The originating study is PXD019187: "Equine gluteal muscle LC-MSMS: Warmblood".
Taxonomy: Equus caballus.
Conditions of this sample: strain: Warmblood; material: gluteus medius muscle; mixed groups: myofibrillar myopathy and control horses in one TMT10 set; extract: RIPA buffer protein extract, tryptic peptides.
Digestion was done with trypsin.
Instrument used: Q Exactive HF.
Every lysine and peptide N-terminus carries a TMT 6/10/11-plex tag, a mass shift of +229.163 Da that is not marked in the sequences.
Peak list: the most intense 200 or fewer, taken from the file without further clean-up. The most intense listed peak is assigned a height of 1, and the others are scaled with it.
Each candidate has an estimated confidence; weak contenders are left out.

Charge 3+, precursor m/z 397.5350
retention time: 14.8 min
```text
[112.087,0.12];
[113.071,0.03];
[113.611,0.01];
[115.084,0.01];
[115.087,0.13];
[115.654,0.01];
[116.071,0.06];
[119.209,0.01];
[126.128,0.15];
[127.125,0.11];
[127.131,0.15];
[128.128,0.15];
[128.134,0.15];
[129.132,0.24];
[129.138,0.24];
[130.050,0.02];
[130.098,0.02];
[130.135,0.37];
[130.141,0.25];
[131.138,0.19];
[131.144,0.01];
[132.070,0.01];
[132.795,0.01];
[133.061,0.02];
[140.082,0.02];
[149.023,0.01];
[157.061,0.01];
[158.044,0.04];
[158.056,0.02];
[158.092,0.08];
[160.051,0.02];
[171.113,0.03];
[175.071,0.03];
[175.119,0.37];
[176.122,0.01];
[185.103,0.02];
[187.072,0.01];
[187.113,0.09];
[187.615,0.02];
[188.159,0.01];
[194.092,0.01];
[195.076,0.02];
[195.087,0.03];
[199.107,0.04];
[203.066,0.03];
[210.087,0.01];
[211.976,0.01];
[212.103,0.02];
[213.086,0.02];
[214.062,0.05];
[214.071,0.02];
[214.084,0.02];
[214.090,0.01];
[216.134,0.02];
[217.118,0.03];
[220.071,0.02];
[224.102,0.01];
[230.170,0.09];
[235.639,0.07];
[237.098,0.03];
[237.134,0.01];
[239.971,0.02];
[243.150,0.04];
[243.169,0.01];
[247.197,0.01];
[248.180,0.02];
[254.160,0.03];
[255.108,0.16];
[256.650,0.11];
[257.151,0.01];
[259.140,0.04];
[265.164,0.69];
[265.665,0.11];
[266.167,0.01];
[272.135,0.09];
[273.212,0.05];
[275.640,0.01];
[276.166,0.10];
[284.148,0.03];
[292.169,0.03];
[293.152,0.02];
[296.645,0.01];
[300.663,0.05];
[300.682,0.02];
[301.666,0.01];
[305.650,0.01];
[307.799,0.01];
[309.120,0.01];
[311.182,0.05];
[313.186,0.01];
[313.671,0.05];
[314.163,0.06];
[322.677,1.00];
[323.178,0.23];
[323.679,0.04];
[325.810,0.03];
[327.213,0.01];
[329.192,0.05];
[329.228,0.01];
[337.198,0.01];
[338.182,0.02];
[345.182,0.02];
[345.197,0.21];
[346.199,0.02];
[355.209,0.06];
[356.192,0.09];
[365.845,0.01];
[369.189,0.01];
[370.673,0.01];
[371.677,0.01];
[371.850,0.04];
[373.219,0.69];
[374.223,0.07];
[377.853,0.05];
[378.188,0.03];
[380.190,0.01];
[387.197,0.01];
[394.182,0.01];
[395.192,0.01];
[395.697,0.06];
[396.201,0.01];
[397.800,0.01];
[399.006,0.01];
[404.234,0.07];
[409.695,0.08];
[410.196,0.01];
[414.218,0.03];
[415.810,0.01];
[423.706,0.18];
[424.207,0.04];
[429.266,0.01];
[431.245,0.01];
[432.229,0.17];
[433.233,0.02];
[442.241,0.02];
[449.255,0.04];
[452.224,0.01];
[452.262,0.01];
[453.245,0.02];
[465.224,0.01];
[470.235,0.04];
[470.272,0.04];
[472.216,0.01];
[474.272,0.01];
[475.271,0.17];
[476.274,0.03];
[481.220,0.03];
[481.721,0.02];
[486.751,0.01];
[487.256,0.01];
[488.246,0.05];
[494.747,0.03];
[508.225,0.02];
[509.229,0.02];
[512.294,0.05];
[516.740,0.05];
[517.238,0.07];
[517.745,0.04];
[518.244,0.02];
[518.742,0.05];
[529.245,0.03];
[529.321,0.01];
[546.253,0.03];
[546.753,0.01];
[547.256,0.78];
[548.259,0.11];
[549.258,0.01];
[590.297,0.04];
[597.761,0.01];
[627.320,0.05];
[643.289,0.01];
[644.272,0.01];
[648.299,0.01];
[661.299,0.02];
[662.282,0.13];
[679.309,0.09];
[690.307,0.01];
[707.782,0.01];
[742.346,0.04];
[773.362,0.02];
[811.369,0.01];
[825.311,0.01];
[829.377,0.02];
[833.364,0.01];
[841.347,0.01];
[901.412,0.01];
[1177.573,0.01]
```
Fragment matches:
175.119: y1
276.166: y2
373.219: y3
187.113: y3(2+)
529.321: y4
265.164: y4(2+)
322.677: y5(2+)
380.190: y6(2+)
423.706: y7(2+)
345.197: b1
432.229: b2
547.256: b3
662.282: b4
409.695: b5(2+)
158.092: y1-17
259.140: y2-17
355.209: y3-18
356.192: y3-17
512.294: y4-17
256.650: y4-17(2+)
627.320: y5-17
313.671: y5-18(2+)
314.163: y5-17(2+)
742.346: y6-17
829.377: y7-17
414.218: b2-18
529.245: b3-18
644.272: b4-18
404.234: a2
171.113: internal PT-28
175.071: internal SD-28
199.107: internal PT
203.066: internal SD
254.160: internal RP
272.135: internal DR
369.189: internal DRP
470.235: internal DRPT
112.087: imm(R-17)
230.170: cleaved tag
126.128: reporter
127.125: reporter
127.131: reporter
128.128: reporter
128.134: reporter
129.132: reporter
129.138: reporter
130.135: reporter
130.141: reporter
131.138: reporter
131.144: reporter
176.122: y1 M+1
187.615: y3(2+) M+1
257.151: y4-17(2+) M+1
265.665: y4(2+) M+1
266.167: y4(2+) M+2
323.178: y5(2+) M+1
323.679: y5(2+) M+2
346.199: b1 M+1
374.223: y3 M+1
410.196: b5(2+) M+1
424.207: y7(2+) M+1
433.233: b2 M+1
548.259: b3 M+1
549.258: b3 M+2
Sequence: DSDDRPTR
Est. probability: 0.99
Modifications: only the fixed ones | Chemical formula: C44[13C]4H80N15[15N]O19 | Theoretical neutral mass: 1189.5890 Da | Precursor mass error: -4.9 ppm | Intensity explained: 73% | Bonds covered: 7 of 7 | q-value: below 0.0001 | Taxon: Equus caballus | Precursor neutral mass: 1189.583 Da